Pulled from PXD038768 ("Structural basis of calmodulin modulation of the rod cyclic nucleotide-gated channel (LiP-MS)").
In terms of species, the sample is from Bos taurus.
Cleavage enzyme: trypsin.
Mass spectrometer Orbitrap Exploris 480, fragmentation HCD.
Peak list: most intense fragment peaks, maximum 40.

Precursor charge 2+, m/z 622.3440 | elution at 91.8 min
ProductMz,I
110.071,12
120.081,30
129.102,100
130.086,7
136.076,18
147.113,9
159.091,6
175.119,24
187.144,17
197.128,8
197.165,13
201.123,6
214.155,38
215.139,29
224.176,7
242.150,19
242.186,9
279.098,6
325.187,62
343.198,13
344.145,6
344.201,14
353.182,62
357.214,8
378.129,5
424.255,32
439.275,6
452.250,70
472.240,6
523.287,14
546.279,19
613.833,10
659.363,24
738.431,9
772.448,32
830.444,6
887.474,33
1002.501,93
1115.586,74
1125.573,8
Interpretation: KLDDLINWAR
Posterior probability: 99%
Close rivals: n/a
Formula: C56H90N16O16
Intensity explained: 36%
Bonds covered: 7 of 9
Protein match: NADH dehydrogenase [ubiquinone] iron-sulfur protein 7, mitochondrial (NDUFS7, P42026)
Protein positions: 69-78
Organism: Bos taurus
Fragment assignments: 159.091 = imm. W | 175.119 = y1+ | 224.176 = b2-H2O+ | 242.186 = b2+ | 344.145 = internal LDD | 357.214 = b3+ | 472.240 = b4+ | 546.279 = y4+ | 613.833 = precursor-NH3++ | 659.363 = y5+ | 772.448 = y6+ | 887.474 = y7+ | 1002.501 = y8+ | 1115.586 = y9+